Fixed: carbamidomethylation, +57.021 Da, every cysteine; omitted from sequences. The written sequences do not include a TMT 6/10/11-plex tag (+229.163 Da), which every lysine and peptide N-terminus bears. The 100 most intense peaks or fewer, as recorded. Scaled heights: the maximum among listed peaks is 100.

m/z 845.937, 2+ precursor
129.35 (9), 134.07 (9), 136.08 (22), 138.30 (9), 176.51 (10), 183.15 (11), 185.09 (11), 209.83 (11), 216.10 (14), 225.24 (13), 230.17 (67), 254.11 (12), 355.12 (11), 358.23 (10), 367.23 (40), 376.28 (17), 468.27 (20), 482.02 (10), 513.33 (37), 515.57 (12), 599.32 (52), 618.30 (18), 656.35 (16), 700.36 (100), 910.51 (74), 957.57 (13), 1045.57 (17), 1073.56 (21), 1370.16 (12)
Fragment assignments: 618.30 y6; 367.23 b1 +H; 468.27 b2 +T; 599.32 b3 +M; 700.36 b4 +T; 910.51 b6 +PI; 1073.56 b7 +Y; 1045.57 a7; 185.09 internal PS; 216.10 internal NT; 136.08 Y immonium; 230.17 intact tag
What it could be:
  HTMTPIYPSSNTL (very high)
Elemental formula: C72[13C]4H120N17[15N]O23S | Explained intensity: 67% | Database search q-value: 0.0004 | Peptide ends: one end was not made by the enzyme | Stretches of unproven order: P5-I6, P8-L13

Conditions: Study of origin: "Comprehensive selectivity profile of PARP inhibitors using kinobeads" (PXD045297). Sample source (organism): Homo sapiens. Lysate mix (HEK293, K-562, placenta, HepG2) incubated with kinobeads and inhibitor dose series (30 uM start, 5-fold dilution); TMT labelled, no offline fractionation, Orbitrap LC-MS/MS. Sample conditions: material: lysate mix of HEK293, K-562, HepG2 cells and placenta; method: kinobeads pull-down, TMT labelled. Digestion was done with trypsin.